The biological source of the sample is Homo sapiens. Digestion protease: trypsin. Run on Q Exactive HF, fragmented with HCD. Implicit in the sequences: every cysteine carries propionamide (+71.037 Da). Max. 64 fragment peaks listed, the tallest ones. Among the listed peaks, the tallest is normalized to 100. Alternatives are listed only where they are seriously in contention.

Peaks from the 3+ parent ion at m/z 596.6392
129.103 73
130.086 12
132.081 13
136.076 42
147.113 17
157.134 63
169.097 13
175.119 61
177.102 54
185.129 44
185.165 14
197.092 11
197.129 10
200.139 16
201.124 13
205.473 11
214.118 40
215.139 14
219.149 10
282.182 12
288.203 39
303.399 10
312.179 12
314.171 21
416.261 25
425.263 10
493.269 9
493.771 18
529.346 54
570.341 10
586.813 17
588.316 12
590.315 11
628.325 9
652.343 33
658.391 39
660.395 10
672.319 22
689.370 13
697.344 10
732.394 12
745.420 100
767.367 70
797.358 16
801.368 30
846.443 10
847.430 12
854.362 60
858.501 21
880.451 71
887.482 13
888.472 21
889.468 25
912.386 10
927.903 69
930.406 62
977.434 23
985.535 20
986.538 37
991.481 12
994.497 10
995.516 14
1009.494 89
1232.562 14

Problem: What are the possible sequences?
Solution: KLGEDEEELSELQLR [99%]

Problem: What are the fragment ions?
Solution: 175.12 = y1 | 282.18 = b3-NH3 | 288.20 = y2 | 416.26 = y3 | 529.35 = y4 | 658.39 = y5 | 672.32 = b6 | 745.42 = y6 | 801.37 = b7 | 858.50 = y7 | 912.39 = b8-H2O | 930.41 = b8